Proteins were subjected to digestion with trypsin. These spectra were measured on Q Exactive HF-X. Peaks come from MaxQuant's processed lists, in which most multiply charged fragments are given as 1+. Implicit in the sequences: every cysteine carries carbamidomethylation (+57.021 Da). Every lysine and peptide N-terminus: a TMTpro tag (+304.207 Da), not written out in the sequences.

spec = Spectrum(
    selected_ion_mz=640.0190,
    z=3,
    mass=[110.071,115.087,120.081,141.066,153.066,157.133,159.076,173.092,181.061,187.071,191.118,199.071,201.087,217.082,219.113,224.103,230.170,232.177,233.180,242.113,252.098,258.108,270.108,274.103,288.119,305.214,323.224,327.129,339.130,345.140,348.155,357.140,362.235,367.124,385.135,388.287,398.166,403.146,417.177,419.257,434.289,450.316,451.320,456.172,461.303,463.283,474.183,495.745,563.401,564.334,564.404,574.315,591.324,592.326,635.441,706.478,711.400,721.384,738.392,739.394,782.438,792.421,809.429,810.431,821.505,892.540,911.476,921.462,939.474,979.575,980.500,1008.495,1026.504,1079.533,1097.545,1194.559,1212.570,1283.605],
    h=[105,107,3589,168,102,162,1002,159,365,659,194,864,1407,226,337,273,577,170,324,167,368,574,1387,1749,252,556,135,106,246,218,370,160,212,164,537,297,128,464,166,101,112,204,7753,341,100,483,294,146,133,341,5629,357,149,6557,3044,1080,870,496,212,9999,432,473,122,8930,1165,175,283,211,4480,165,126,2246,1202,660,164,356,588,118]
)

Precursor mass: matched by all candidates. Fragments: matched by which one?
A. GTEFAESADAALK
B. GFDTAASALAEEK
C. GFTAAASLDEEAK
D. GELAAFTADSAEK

Candidate A, GTEFAESADAALK.

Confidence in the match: very high
Assigned peaks: {"739.394": "b4", "810.431": "b5", "451.320": "y1", "592.326": "b3", "564.404": "y2", "939.474": "b6", "120.081": "imm(F)", "635.441": "y3", "1008.495": "b7-H2O", "274.103": "internal SAD", "201.087": "internal AE", "270.108": "internal AES-H2O", "1026.504": "b7", "821.505": "y5", "706.478": "y4", "159.076": "internal SA", "711.400": "a4", "199.071": "internal ES-H2O", "1079.533": "b8-H2O", "187.071": "internal AD", "1212.570": "b9", "258.108": "internal ADA", "305.214": "tag ion", "721.384": "b4-H2O", "463.283": "b2", "792.421": "b5-H2O", "403.146": "internal ESAD", "782.438": "a5", "348.155": "internal EFA", "574.315": "b3-H2O", "1194.559": "b9-H2O", "564.334": "a3", "219.113": "internal FA", "911.476": "a6", "288.119": "internal AES", "217.082": "internal ES", "345.140": "internal SADA", "362.235": "b1", "921.462": "b6-H2O", "191.118": "internal FA-CO", "892.540": "y6", "141.066": "internal SA-H2O", "979.575": "y7", "1097.545": "b8", "173.092": "internal AE-CO", "1283.605": "b10", "434.289": "y1-NH3"}